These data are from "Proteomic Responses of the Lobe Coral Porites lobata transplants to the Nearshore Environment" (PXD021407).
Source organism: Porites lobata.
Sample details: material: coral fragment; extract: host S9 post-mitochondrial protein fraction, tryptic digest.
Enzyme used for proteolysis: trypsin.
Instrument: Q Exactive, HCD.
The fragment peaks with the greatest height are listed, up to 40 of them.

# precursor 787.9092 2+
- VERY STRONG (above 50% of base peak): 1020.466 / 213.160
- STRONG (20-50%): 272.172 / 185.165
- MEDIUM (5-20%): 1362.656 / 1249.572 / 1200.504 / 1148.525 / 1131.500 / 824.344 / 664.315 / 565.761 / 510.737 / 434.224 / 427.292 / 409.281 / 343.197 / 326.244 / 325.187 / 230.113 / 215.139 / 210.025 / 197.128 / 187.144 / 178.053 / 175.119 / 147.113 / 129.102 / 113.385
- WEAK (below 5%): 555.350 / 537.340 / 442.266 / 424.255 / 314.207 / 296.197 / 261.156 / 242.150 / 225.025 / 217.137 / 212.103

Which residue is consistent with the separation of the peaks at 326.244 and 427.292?
With a residue mass of 101.048, threonine (T) matches the gap of 101.048.

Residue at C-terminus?
It is lysine (K).

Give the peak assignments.
147.113 → y1
434.224 → y4
664.315 → y6
824.344 → y7
1020.466 → y9
510.737 → y9^2+
1148.525 → y10
1249.572 → y11
1362.656 → y12
213.160 → b2
326.244 → b3
427.292 → b4
555.350 → b5
129.102 → y1-H2O
1131.500 → y10-NH3
565.761 → y10-H2O^2+
409.281 → b4-H2O
537.340 → b5-H2O
185.165 → a2
187.144 → internal LT-CO
197.128 → internal PV
212.103 → internal TQ-H2O
215.139 → internal LT
230.113 → internal TQ
296.197 → internal VLT-H2O
314.207 → internal VLT
325.187 → internal QPV
343.197 → internal LTQ
442.266 → internal VLTQ

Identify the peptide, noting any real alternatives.
IVLTQPVC(cam)TETGEK
Confidence: very strong, 99%

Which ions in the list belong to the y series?
y1, y4, y6, y7, y9, y10, y11 and y12.

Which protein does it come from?
protein-synthesizing GTPase (PLOB_00032310, A0ABN8P215), residues 429 to 442.

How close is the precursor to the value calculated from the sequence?
The computed m/z is 787.9084; the error is therefore +1.1 ppm.

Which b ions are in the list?
b2, b3, b4 and b5.